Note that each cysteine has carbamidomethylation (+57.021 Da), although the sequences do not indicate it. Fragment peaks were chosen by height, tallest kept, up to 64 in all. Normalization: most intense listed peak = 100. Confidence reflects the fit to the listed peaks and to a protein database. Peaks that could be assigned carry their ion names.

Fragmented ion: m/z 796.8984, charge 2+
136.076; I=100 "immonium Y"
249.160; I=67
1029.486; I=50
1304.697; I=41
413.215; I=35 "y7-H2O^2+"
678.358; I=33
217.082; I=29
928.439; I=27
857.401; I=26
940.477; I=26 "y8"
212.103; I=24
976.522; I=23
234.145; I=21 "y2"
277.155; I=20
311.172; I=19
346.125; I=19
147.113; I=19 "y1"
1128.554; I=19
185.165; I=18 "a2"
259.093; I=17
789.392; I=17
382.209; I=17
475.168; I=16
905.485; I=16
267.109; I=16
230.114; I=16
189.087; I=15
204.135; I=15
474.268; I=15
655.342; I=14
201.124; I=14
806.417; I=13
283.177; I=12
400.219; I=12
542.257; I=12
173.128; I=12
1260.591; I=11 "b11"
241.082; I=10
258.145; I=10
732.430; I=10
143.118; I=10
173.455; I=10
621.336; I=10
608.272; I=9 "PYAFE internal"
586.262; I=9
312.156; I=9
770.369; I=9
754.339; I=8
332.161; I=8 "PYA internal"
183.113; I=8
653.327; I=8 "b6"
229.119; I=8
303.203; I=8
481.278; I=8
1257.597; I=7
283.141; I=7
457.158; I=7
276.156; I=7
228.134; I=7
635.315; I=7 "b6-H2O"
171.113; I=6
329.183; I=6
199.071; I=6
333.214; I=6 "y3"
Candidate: IVDTSHPYAFEVSK (tentative, 40%)
Measured neutral mass: 1591.782 Da

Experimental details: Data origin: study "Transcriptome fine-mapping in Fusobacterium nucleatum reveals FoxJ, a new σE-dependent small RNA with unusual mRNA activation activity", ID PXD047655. The sample is from Fusobacterium nucleatum subsp. nucleatum ATCC 23726. Sample details: strain: ATCC 23726; material: cells; genome: NZ_CP028109.1. Digested with trypsin. Fragmentation: HCD; instrument: Orbitrap Fusion.